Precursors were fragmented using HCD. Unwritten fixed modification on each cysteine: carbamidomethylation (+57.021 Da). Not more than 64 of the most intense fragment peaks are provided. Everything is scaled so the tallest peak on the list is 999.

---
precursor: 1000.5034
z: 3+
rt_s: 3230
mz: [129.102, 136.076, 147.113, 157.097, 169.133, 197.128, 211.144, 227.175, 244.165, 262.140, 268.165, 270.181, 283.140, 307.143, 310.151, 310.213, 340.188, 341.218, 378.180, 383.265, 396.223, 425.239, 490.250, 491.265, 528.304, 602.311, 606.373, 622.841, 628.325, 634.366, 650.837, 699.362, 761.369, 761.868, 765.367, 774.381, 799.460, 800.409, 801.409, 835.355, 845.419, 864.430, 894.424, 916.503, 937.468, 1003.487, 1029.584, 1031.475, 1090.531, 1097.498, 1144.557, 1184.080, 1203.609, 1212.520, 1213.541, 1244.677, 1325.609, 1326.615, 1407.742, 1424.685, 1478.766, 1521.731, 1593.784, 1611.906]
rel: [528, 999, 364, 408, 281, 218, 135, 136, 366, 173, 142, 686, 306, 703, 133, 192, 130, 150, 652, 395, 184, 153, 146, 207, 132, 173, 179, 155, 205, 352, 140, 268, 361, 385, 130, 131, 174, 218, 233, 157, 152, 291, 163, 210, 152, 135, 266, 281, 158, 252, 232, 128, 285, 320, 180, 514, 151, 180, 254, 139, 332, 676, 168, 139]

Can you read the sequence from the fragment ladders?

The precursor sits at m/z 1000.5034 with charge 3+, so the neutral mass is 2998.488 Da.

y series read C-terminus first; origin at water plus a proton (19.018):
y1 147.113: +128.095 = K
y2 307.143: +160.030 = C(+57.02)
y3 378.180: +71.037 = A
y4 491.265: +113.085 = L/I
y5 628.325: +137.060 = H
y6 699.362: +71.037 = A
y7 800.409: +101.047 = T
y8 937.468: +137.059 = H
y9 1097.498: +160.030 = C(+57.02)
y10 1212.520: +115.022 = D
y11 1325.609: +113.089 = L/I
y12 1424.685: +99.076 = V
y13 1521.731: +97.046 = P
Between the last y ion and the whole peptide (MH+): 1477.76 = an unresolved gap

b series, N-terminal residue first, counted from a proton (1.007):
b? 157.097: +156.090 = maybe R, or G + V; order not shown
b? 270.181: +113.084 = L/I
b? 383.265: +113.084 = L/I
b? 634.366: +251.101 = maybe H + N; order not shown
b? 916.503: +282.137 = an unresolved gap
b? 1029.584: +113.081 = L/I
b? 1244.677: +215.093 = maybe N + T, or Q + S; order not shown
b? 1407.742: +163.065 = Y
b? 1478.766: +71.024 = A

Together the steps give [gap 156.090]LL[gap 251.101][gap 282.137]L[gap 215.093]YAPVLDCHTAHLACK, with each open stretch written as its mass. Leu and Ile weigh the same, so both are written L.

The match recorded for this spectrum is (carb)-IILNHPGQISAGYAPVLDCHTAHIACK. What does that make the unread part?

- (carb)-I: calculated 156.090, observed 156.090
- NH: calculated 251.102, observed 251.101
- PGQ: calculated 282.133, observed 282.137
- SAG: calculated 215.091, observed 215.093
Peptide mass: 2998.491 Da (calculated).

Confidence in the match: 99%
Ion assignments:
147.113 → y1 +K
307.143 → y2 +C
378.180 → y3 +A
491.265 → y4 +I
628.325 → y5 +H
699.362 → y6 +A
800.409 → y7 +T
937.468 → y8 +H
1097.498 → y9 +C
1212.520 → y10 +D
1325.609 → y11 +L
1424.685 → y12 +V
1521.731 → y13 +P
761.369 → y13^2+
157.097 → b1 +(carb)-I
270.181 → b2 +I
383.265 → b3 +L
634.366 → b5 +NH
916.503 → b8 +PGQ
1029.584 → b9 +I
1244.677 → b12 +SAG
622.841 → b12^2+
1407.742 → b13 +Y
1478.766 → b14 +A
129.102 → a1
606.373 → a5
169.133 → PV-28 internal
197.128 → PV internal
227.175 → IL internal
268.165 → APV internal
283.140 → PGQ internal
310.151 → HTA internal
310.213 → PVL internal
341.218 → ILN internal
396.223 → PGQI internal
425.239 → PVLD internal
136.076 → immonium Y
761.868 → y13^2+ isotope
1326.615 → y11 isotope